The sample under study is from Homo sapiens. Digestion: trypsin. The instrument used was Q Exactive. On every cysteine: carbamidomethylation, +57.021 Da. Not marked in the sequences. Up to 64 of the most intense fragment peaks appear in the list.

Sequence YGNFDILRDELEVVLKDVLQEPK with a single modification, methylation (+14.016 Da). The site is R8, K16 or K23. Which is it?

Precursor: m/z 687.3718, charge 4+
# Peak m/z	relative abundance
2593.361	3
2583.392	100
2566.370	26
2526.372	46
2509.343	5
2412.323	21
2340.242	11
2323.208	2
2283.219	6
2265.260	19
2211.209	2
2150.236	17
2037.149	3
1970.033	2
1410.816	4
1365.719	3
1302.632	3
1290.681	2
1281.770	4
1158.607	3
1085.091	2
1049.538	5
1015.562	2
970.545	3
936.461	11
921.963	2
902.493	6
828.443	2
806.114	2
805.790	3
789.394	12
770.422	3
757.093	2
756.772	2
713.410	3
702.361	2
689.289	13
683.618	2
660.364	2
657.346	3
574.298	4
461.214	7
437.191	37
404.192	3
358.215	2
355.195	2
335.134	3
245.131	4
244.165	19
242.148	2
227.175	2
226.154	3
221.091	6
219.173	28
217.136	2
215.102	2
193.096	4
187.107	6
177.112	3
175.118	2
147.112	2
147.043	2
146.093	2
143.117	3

ion(s): y3++ at 187.107, y2 at 244.165 and y6 at 713.410 | fits: K16 | does not fit: K23. Placement on K16 fits y8 at 970.545, y11 at 1281.770 and y12 at 1410.816; placement on R8 does not. Site assignment: K16 (YGNFDILRDELEVVLK(+14.02)DVLQEPK).

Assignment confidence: 0.90
Matched peaks: 147.112 [y1], 187.107 [y3++], 193.096 [a2], 215.102 [internal DV], 221.091 [b2], 226.154 [y2-H2O], 227.175 [internal IL], 242.148 [internal LQ], 244.165 [y2], 335.134 [b3], 355.195 [y3-H2O], 713.410 [y6], 828.443 [y7], 970.545 [y8], 1281.770 [y11], 1410.816 [y12], 2037.149 [y17], 2150.236 [y18], 2265.260 [y19], 2412.323 [y20], 2509.343 [y21-NH3], 2526.372 [y21], 2566.370 [y22-NH3], 2583.392 [y22]